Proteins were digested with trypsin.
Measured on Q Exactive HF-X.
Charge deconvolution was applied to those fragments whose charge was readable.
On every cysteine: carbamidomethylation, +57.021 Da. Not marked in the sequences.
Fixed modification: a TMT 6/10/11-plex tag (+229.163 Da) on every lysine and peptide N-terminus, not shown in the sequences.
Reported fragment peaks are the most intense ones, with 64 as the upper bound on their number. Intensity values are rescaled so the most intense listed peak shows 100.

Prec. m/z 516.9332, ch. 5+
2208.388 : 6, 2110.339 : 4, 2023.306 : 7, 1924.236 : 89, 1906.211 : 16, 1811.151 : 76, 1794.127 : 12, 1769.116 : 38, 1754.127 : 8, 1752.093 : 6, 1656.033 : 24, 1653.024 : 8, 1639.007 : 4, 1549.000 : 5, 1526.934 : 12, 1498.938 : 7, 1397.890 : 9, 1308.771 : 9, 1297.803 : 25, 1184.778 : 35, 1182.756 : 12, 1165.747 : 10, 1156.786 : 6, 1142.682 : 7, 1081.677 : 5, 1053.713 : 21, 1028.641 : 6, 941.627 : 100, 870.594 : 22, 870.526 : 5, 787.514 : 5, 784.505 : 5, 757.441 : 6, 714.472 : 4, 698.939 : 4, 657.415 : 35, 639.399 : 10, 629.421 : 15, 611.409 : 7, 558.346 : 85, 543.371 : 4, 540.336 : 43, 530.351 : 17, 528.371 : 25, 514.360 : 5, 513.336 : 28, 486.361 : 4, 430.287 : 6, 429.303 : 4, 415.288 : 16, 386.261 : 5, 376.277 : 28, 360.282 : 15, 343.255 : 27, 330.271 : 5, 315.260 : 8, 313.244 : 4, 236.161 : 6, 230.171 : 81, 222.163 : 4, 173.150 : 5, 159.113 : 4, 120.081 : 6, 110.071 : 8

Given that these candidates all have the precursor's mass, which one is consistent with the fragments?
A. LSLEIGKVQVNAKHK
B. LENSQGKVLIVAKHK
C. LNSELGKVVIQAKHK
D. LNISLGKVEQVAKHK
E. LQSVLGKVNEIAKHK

E, sequence LQSVLGKVNEIAKHK. Match counts for b and y ions: 7 for A, 5 for B, 6 for C, 12 for D and 17 for E.

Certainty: 0.99
Ion assignments: y4 941.627 | y11 1924.236 | b3 558.346 | intact tag 230.171 | y10 1811.151 | b3-H2O 540.336 | b7 1184.778 | b4 657.415 | y1 376.277 | y2 513.336 | b1 343.255 | int. LGK 528.371 | y7 1297.803 | y3 870.594 | a3 530.351 | int. GK 415.288 | y11-H2O 1906.211 | a4 629.421 | y10-NH3 1794.127 | b10 1526.934 | b4-H2O 639.399 | y6-H2O 1165.747 | b9 1397.890 | a1 315.260 | y9 1754.127 | immonium H 110.071 | a10 1498.938 | y12 2023.306 | a7 1156.786 | int. GKV 514.360 | y13 2110.339 | y8 2+ 698.939 | int. AK 429.303